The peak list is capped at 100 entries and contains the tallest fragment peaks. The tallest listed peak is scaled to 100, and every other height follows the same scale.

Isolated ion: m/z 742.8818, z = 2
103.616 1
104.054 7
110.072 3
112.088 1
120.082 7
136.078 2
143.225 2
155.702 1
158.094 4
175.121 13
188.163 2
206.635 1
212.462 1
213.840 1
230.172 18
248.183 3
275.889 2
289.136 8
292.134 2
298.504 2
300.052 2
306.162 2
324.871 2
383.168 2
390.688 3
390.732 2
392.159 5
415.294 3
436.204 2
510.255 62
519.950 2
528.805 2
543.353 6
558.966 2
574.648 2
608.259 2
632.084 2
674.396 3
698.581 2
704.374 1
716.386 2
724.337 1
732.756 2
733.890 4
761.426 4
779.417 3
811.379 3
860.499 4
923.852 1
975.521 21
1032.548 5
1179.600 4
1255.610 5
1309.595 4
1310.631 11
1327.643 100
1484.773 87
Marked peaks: 175.12 is y1 +R, 306.16 is y2 +M, 510.26 is y4 +GF, 811.38 is y7 +SVD, 415.29 is b2 +(+229.16)-KG, 543.35 is b3 +Q, 674.40 is b4 +M, 761.43 is b5 +S, 860.50 is b6 +V, 975.52 is b7 +D, 1032.55 is b8 +G, 1179.60 is b9 +F, 158.09 is y1-NH3, 289.14 is y2-NH3, 436.20 is y3-NH3, 608.26 is y5-NH3, 733.89 is p-H2O²⁺, 1484.77 is p, 104.05 is M immonium, 112.09 is R-NH3 immonium, 120.08 is F immonium, 230.17 is cleaved tag
First choice: (+229.16)-KGQMSVDGFMR
Est. probability: 0.90
Other contenders: K(+229.16)GQMSVDGFMR, 0.10
Mods: a TMT 6/10/11-plex tag on the N-terminus
Calculated monoisotopic mass: 1483.7478 Da
Precursor mass error: +0.8 ppm
Explained intensity: 60%
Bonds covered: 9 of 10
Observed mass: 1483.749 Da

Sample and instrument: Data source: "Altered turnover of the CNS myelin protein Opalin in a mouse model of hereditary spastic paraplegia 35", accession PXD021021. Sample species: Mus musculus. The sample: material: brain myelin; mixed conditions: wild type and FA2H knockout at 6, 13 and 17 months. Cleavage enzyme: trypsin. Measurements were performed with LTQ Orbitrap Velos as the instrument. Note that fragments of known charge are reported as if singly charged.